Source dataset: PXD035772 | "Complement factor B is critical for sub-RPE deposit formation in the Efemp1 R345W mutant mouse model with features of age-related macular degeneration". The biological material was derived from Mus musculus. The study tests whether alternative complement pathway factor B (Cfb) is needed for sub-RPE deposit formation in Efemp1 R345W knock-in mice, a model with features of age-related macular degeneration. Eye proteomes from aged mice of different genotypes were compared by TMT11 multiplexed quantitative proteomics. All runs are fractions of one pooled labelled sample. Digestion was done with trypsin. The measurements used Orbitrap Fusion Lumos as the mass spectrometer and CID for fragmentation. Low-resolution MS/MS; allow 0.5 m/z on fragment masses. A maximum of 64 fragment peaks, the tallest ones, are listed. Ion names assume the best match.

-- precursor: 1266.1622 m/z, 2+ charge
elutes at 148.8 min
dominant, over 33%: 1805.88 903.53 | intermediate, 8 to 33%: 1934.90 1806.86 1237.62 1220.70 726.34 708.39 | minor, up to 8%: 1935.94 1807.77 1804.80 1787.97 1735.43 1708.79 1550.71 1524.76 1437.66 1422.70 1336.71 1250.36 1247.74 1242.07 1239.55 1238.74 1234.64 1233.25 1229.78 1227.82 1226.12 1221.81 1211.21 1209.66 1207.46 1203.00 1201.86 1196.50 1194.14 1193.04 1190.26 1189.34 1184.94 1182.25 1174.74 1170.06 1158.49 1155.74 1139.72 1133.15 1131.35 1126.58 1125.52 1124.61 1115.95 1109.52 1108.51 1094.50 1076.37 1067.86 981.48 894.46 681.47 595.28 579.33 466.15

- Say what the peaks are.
  466.15 b5-18, 579.33 b6-18, 681.47 y4, 708.39 b7-18, 726.34 b7, 903.53 y15^2, 981.48 y7, 1094.50 b11, 1109.52 y8, 1124.61 y19^2, 1220.70 y9-17, 1221.81 y9-17+i, 1237.62 y9, 1238.74 y9+i, 1336.71 y10, 1422.70 b14, 1437.66 y11, 1524.76 y12, 1550.71 b15, 1708.79 y14, 1805.88 y15, 1806.86 y15+i, 1934.90 y16, 1935.94 y16+i

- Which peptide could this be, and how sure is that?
    SPVISIEPPSSTVQQGQDASFK(tmt), 99%

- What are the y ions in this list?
  y4, y7, y8, y9, y10, y11, y12, y14, y15, y16 and y19.

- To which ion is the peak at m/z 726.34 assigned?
  Identity of m/z 726.34: b7 - the first 7 residues (SPVISIE), charge 1+.

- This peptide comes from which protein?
  Basement membrane-specific heparan sulfate proteoglycan core protein (Hspg2, Q05793), residues 2343 to 2364.

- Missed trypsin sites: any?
  None present.